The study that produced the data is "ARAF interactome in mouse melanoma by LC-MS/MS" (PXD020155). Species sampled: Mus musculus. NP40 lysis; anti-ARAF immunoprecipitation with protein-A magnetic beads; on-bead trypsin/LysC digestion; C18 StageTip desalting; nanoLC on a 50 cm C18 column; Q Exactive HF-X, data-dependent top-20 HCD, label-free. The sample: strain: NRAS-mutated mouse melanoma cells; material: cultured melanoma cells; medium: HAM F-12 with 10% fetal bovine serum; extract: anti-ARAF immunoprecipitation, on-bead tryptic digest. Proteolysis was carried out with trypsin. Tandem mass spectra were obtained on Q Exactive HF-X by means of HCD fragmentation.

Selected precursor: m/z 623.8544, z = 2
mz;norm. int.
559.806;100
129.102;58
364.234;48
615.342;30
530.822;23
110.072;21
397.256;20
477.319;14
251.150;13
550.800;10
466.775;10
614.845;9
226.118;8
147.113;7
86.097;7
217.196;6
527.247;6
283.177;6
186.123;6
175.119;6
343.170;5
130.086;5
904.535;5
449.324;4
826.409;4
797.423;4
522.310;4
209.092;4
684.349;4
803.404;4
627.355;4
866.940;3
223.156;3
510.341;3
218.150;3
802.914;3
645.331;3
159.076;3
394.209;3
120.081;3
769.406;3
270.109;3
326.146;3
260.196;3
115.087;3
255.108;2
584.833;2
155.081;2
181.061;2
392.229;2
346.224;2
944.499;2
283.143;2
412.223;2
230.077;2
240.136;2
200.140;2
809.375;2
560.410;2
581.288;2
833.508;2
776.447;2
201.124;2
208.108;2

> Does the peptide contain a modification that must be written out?
Nope.

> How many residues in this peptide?
Number of residues: 11.

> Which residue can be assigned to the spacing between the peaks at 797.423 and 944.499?
Peak-to-peak difference 147.076; matches phenylalanine (F), residue mass 147.068.

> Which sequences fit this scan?
#1 ADRAGNVIFRK	99%

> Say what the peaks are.
147.113 y1; 833.508 y7; 904.535 y8; 530.822 y9^2; 343.170 b3; 684.349 b7; 797.423 b8; 944.499 b9; 550.800 b10^2; 129.102 y1-18; 130.086 y1-17; 522.310 y9-17^2; 326.146 b3-17; 159.076 a2; 614.845 precursor-18^2; 615.342 precursor-17^2; 86.097 imm L/I; 120.081 imm F

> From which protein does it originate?
Succinyl-CoA:3-ketoacid coenzyme A transferase 1, mitochondrial (Oxct1, Q9D0K2), residues 215 to 225.